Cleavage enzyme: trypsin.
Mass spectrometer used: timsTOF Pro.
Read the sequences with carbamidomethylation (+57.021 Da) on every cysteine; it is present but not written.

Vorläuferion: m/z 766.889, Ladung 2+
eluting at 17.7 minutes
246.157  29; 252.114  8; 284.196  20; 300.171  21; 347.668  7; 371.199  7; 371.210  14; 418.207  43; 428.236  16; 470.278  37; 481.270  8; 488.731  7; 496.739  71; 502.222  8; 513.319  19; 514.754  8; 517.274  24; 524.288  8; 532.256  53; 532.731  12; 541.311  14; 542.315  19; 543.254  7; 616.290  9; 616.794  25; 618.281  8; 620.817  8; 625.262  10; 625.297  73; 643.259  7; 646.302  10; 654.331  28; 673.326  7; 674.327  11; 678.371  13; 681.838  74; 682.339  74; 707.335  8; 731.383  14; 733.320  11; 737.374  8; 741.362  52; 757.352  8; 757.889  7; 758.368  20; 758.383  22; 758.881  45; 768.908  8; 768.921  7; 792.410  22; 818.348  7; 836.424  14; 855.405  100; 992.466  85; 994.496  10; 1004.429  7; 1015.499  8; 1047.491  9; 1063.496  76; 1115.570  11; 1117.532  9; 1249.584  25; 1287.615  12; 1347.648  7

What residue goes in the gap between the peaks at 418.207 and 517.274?
It works out to 99.067, which fits valine (V) (residue mass 99.068).

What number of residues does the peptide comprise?
14 residues in total.

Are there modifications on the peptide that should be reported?
The answer is no.

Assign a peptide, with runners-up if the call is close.
  AVIWAHNSHVGDAR, probability 99%

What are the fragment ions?
y2 (246.157), b3 (284.196), int(IW) (300.171), int(IWA) (371.210), y4 (418.207), b4 (470.278), y9(2+) (496.739), a5 (513.319), y5 (517.274), y10(2+) (532.256), b5 (541.311), y11-18(2+) (616.290), y11(2+) (625.297), y6 (654.331), y12-17(2+) (673.326), b6 (678.371), y12(2+) (681.838), y12(2+)+i (682.339), y13(2+) (731.383), y7 (741.362), precursor-18(2+) (757.889), precursor-17(2+) (758.383), b7 (792.410), y8 (855.405), y9 (992.466), y10 (1063.496), b10 (1115.570), y11 (1249.584), b12 (1287.615)

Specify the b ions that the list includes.
b3, b4, b5, b6, b7, b10 and b12.

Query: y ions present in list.
y2, y4, y5, y6, y7, y8, y9, y10, y11, y12 and y13.

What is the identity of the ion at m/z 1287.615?
The peak at m/z 1287.615 is assigned to b12, which represents the first 12 residues (AVIWAHNSHVGD), charge 1+.